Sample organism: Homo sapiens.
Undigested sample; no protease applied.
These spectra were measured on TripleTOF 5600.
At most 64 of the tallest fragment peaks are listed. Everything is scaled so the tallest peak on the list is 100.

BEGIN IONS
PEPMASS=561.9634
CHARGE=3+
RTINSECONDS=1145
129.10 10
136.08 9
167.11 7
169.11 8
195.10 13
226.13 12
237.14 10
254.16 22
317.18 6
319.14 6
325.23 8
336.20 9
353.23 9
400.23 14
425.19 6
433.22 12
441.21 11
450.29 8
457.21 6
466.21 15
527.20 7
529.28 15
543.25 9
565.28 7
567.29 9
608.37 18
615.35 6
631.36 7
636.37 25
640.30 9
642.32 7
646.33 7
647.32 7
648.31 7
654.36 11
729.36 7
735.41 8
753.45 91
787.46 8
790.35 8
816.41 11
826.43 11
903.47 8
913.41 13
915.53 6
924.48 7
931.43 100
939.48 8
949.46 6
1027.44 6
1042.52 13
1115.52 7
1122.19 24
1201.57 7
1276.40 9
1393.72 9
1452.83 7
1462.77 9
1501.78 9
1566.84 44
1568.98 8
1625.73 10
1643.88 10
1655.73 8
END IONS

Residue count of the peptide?
Residue count: 14.

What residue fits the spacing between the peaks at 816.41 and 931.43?
Gap: 115.02 | Match: aspartate (D) | Residue mass: 115.03

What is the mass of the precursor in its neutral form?
Computed: 1682.868 Da. Method: (m/z − 1.00728) × 3.

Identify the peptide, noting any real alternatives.
1) RDKEICADPRVPWV, probability 99%

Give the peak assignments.
753.45 is y6, 939.48 is y8 +AD, 1042.52 is y9 +C, 400.23 is b3 +RDK, 529.28 is b4 +E, 816.41 is b7 +ICA, 931.43 is b8 +D, 466.21 is b8²⁺, 642.32 is b11²⁺ +PRV, 1566.84 is b13 +PW, 913.41 is b8-H2O, 457.21 is b8-H2O²⁺, 254.16 is int. PR, 353.23 is int. PRV, 450.29 is int. PRVP, 636.37 is int. PRVPW

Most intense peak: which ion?
What appears at m/z 931.43 is b8, namely the first 8 residues (RDKEICAD), charge 1+.

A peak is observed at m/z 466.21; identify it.
mz=466.21; ion=b8²⁺; description=the first 8 residues (RDKEICAD), charge 2+

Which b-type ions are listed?
b3, b4, b7, b8, b11 and b13.

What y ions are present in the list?
y6, y8 and y9.